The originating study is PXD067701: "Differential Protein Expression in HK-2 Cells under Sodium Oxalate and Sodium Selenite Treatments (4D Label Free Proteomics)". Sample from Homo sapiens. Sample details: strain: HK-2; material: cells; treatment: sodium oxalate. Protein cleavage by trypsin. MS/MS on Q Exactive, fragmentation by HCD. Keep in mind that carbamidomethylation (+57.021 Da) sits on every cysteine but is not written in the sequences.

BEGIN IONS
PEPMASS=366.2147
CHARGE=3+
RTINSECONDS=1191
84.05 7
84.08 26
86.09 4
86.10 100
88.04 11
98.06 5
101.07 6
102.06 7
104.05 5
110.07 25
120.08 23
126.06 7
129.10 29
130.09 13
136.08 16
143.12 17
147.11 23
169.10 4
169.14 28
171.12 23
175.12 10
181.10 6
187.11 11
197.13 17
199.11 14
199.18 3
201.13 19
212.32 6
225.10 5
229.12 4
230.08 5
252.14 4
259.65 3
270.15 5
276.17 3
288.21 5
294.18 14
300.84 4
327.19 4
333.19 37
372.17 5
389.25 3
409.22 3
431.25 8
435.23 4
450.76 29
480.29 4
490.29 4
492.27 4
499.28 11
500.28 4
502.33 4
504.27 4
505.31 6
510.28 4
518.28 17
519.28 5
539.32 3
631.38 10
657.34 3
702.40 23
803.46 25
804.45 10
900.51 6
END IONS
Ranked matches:
1. VPPTAISHFK	confident
Calculated monoisotopic mass: 1095.6077 Da
Precursor error: +13.3 ppm
Matched intensity: 72%
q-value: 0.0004
Protein: Nucleolar RNA helicase 2 (DDX21, Q9NR30)
Protein positions: 586-595
Species: Homo sapiens
Precursor neutral mass: 1095.622 Da
Termini: one end was not made by the enzyme
Order taken from the database: A5-I6
Annotated peaks:
- 86.10: imm. L/I
- 333.19: y9+++
- 129.10: y1-H2O+
- 450.76: y8++
- 169.14: a2+
- 84.08: imm. K-NH3
- 110.07: imm. H
- 803.46: b8+
- 171.12: int. PT-CO
- 120.08: imm. F
- 147.11: y1+
- 702.40: y6+
- 201.13: int. IS
- 518.28: y4+
- 197.13: b2+
- 294.18: b3+
- 199.11: int. PT
- 130.09: y1-NH3+
- 499.28: y9++
- 431.25: y3+
- 181.10: int. PT-H2O
- 900.51: y8+
- 270.15: int. PTA
- 372.17: int. SHF
- 225.10: int. SH
- 252.14: int. PTA-H2O
- 300.84: y8+++
- 500.28: y4-H2O+
- 259.65: y4++